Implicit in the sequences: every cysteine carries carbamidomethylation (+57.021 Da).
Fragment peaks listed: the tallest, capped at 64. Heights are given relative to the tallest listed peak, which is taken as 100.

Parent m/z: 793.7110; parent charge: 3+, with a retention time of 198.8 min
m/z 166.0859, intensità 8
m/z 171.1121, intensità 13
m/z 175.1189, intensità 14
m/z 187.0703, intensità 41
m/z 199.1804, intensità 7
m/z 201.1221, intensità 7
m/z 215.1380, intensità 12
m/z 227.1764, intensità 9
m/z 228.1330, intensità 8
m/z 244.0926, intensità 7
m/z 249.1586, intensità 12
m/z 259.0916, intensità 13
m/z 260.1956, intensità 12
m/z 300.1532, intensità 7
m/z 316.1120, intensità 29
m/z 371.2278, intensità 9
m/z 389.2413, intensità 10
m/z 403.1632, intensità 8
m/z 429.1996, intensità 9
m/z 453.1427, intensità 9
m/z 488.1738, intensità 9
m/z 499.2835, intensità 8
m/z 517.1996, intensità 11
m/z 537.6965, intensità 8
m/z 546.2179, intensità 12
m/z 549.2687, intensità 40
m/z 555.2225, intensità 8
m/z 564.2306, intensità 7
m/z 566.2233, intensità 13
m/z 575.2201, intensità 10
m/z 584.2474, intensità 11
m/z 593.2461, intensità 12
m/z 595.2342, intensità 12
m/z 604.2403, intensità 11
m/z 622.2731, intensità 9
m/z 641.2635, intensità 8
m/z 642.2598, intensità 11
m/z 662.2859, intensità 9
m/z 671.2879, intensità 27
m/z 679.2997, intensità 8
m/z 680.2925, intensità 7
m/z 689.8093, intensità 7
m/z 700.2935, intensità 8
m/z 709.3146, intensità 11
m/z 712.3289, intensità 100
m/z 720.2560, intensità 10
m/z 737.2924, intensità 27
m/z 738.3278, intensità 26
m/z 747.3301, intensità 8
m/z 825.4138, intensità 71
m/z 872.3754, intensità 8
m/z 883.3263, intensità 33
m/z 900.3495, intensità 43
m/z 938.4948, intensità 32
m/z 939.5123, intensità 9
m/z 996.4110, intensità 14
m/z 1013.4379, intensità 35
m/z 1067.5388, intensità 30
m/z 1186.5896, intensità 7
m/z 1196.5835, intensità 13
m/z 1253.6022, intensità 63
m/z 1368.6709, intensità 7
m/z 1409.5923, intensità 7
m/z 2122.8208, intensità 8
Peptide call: ICNEGYYLIGEEILYCELK 98%
Formula: C107H163N23O34S2
Observed mass: 2378.111 Da
Explained peaks: 260.1956 [y(2)] | 389.2413 [y(3)] | 549.2687 [y(4)] | 712.3289 [y(5)] | 825.4138 [y(6)] | 938.4948 [y(7)] | 1067.5388 [y(8)] | 1196.5835 [y(9)] | 1253.6022 [y(10)] | 517.1996 [b(4)] | 737.2924 [b(6)] | 900.3495 [b(7)] | 1013.4379 [b(8)] | 371.2278 [y(3)-H2O] | 720.2560 [b(6)-NH3] | 883.3263 [b(7)-NH3] | 996.4110 [b(8)-NH3] | 171.1121 [int. IG] | 187.0703 [int. EG] | 199.1804 [int. LI-CO] | 227.1764 [int. LI] | 244.0926 [int. NE] | 259.0916 [int. EE] | 300.1532 [int. IGE] | 316.1120 [int. GEE] | 403.1632 [int. CEL] | 453.1427 [int. YCE] | 566.2233 [int. LYCE]

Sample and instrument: The sample was prepared from Homo sapiens. Ion dissociation was performed by HCD.